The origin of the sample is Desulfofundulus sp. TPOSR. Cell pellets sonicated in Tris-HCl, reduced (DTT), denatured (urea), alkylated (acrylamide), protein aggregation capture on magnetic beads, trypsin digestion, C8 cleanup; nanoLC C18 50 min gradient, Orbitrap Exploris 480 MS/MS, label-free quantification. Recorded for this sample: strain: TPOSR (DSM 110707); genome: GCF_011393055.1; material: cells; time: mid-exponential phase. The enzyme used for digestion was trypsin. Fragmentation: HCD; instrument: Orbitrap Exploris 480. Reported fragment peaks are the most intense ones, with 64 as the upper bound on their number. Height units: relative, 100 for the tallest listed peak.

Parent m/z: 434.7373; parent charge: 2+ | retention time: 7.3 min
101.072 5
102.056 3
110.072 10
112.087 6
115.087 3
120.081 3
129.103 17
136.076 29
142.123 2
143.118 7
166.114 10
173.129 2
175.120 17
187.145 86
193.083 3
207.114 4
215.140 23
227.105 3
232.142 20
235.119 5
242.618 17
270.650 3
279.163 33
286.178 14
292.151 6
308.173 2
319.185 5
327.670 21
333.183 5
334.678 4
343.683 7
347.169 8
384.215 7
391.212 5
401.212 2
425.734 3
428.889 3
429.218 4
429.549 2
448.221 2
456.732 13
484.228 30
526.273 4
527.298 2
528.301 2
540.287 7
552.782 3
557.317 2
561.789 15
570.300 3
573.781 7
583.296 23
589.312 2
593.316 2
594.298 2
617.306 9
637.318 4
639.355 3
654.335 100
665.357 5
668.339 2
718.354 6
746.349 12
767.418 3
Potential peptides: {"TLAVHDGR": "tentative, 50%", "TIAVHDGR": "tentative, 50%"}
The sequence fits with Ile and with Leu.
Neutral mass: 867.460 Da
Ion assignments under the best match:
ion	m/z
Imm-H	110.07
Imm-R-NH3	112.09
y1	175.12
a2	187.15
b2	215.14
y2	232.14
y4 2+	242.62
b3	286.18
y5 2+	292.15
int AVH	308.17
y6 2+	327.67
y3	347.17
y7 2+	384.22
p-H2O 2+	425.73
y4	484.23
y5	583.30
y6	654.34
y7	767.42